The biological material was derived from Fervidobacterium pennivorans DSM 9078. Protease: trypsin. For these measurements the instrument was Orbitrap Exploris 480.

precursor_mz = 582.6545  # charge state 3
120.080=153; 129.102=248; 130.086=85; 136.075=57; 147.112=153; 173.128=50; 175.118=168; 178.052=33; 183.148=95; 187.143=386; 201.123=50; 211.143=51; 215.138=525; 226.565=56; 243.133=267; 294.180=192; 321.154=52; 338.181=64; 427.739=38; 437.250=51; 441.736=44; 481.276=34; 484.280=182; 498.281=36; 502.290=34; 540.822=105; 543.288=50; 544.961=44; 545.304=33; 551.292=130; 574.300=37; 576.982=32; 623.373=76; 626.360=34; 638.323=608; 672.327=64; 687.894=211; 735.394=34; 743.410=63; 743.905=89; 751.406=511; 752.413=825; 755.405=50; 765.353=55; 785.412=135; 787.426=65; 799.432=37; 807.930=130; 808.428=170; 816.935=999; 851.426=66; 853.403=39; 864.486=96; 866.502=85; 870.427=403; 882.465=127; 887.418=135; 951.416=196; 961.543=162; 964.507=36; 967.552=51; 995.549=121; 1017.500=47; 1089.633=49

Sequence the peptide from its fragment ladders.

Precursor record: m/z 582.6545 | charge 3+ | neutral mass 1744.942 Da.

The y series goes from the C-terminus, and its starting value is water plus a proton (19.018):
y1 175.118: +156.100 = R
y2 338.181: +163.063 = Y
y3 437.250: +99.069 = V
y4 551.292: +114.042 = N
y5 638.323: +87.031 = S
y6 751.406: +113.083 = L/I
y7 864.486: +113.080 = L/I
y8 961.543: +97.057 = P
y9 1089.633: +128.090 = K
Difference between MH+ and the last y ion: 656.32 = an open gap

b series, N-terminal end first, starting from the mass of a proton (1.007):
b2 243.133: +242.126 = a gap that may be E + L/I, or K + N (this step gives no order)
b ion 785.412: +542.279 = an open gap
b ion 882.465: +97.053 = P
b ion 995.549: +113.084 = L/I

Between the cleavages of b 243.133 and y 1089.633, by the precursor mass: 414.19 = an open gap

Combined: [gap 242.126][gap 414.19]KPLLSNVYR. These steps give only the mass of each gap. Any L could be I.

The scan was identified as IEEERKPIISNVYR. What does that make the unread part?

IE weighs 242.127, for the gap of 242.126.
EER weighs 414.186, for the gap of 414.19.
Calculated mass 1744.947 Da; observed 1744.942 Da.

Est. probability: 0.99
Matched peaks: 175.118 is y(1)+ | 338.181 is y(2)+ | 437.250 is y(3)+ | 551.292 is y(4)+ | 638.323 is y(5)+ | 751.406 is y(6)+ | 864.486 is y(7)+ | 961.543 is y(8)+ | 481.276 is y(8)++ | 1089.633 is y(9)+ | 623.373 is y(10)++ | 687.894 is y(11)++ | 752.413 is y(12)++ | 816.935 is y(13)++ | 544.961 is y(13)+++ | 243.133 is b(2)+ | 785.412 is b(6)+ | 882.465 is b(7)+ | 441.736 is b(7)++ | 995.549 is b(8)+ | 498.281 is b(8)++ | 321.154 is y(2)-NH3+ | 743.410 is y(12)-H2O++ | 743.905 is y(12)-NH3++ | 807.930 is y(13)-H2O++ | 808.428 is y(13)-NH3++ | 215.138 is a(2)+ | 967.552 is a(8)+ | 576.982 is p-NH3+++ | 173.128 is int. IS-CO | 183.148 is int. PI-CO | 201.123 is int. IS | 211.143 is int. PI | 543.288 is int. EERK | 136.075 is imm. Y
Another precursor seems to contribute: RLLENEDFK, 2+, precursor 582.30. Ions: 147.112 is y(1)+ | 294.180 is y(2)+ | 626.360 is b(5)+ | 755.405 is b(6)+ | 870.427 is b(7)+ | 1017.500 is b(8)+